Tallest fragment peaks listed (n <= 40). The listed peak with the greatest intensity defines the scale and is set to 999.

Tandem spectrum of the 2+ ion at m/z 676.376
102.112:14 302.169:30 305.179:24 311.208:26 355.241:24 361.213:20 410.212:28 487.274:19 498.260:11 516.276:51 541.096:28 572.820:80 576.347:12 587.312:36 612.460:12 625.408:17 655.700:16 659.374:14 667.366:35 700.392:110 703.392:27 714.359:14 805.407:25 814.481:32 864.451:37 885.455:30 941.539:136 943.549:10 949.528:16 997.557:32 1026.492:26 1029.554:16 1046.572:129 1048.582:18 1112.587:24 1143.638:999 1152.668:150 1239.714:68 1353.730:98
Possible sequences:
1. [Acetyl]-ASPIQLIAPNGTK	almost certain
Mods: acetylation on the N-terminus
Monoisotopic mass: 1350.7507 Da
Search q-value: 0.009
Protein match: aldehyde dehydrogenase (NAD(+)) (PDIGIT_LOCUS9178, A0A9W4UKU6)
Residues: 2-14
Organism: Periconia digitata
Residues whose order the peaks leave open: A1-S2, P3-I4, Q5-L6, P9-N10, G11-K13
Assigned peaks:
| m/z | ion |
|---|---|
| 305.179 | y(3) |
| 498.260 | y(5)-18 |
| 516.276 | y(5) |
| 576.347 | y(11)^2 |
| 587.312 | y(6) |
| 667.366 | precursor-18^2 |
| 700.392 | y(7) |
| 941.539 | y(9) |
| 1029.554 | b(10)-18 |

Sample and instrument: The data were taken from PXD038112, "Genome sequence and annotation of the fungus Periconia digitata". Biological source: Periconia digitata. Sample details: strain: Y3 (CNCM I-4278); material: mycelium. Enzyme used for proteolysis: trypsin. Spectrometer: timsTOF Pro.